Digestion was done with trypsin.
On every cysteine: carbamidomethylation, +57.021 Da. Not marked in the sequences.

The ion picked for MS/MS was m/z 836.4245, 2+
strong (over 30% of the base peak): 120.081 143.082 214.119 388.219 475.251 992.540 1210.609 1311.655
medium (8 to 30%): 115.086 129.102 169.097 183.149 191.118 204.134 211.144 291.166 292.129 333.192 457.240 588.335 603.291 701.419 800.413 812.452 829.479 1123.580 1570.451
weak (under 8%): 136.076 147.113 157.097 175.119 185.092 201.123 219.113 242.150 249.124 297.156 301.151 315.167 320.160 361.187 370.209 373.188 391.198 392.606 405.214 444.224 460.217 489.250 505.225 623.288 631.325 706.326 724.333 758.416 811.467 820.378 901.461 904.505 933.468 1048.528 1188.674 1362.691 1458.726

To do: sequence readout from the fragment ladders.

For precursor m/z 836.4245 and charge 2+: neutral mass 1670.834 Da.

The y ladder begins at 19.018 (water plus a proton) and is read from the C-terminus:
y1 147.113: +128.095 = K
y2 204.134: +57.021 = G
y3 291.166: +87.032 = S
y4 388.219: +97.053 = P
y5 475.251: +87.032 = S
y6 588.335: +113.084 = L/I
y7 701.419: +113.084 = L/I
y8 829.479: +128.060 = Q
y9 992.540: +163.061 = Y
y10 1123.580: +131.040 = M
y11 1210.609: +87.029 = S
y12 1311.655: +101.046 = T
y13 1458.726: +147.071 = F
Final y -> MH+: 213.12 = a mass that would fit G + R, or N + V

Start at 1.007 (a proton) and follow the b series from the N-terminus:
b2 143.082: +142.075 = maybe A + A
b3 214.119: +71.037 = A
b4 361.187: +147.068 = F

The steps fix [142.075 Da]AFTSMYQLLSPSGK, where a mass stands for residues that they leave open. Each L may be isoleucine.

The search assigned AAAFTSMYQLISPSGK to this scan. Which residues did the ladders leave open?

The gap of 142.075 is AA, calculated 142.074.
The peptide's calculated mass is 1670.834 Da.

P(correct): 0.99
Interpreted peaks:
115.086  a2
120.081  immonium F
129.102  y1-H2O
136.076  immonium Y
143.082  b2
147.113  y1
157.097  int(SP-CO)
185.092  int(SP)
191.118  int(AF-CO)
201.123  int(IS)
204.134  y2
214.119  b3
219.113  int(AF)
242.150  int(QL)
249.124  int(FT)
291.166  y3
292.129  int(YQ)
320.160  int(AFT)
333.192  a4
361.187  b4
370.209  y4-H2O
388.219  y4
391.198  int(AAFT)
405.214  int(YQL)
444.224  b5-H2O
457.240  y5-H2O
475.251  y5
588.335  y6
701.419  y7
811.467  y8-H2O
812.452  y8-NH3
829.479  y8
992.540  y9
1123.580  y10
1210.609  y11
1311.655  y12
1458.726  y13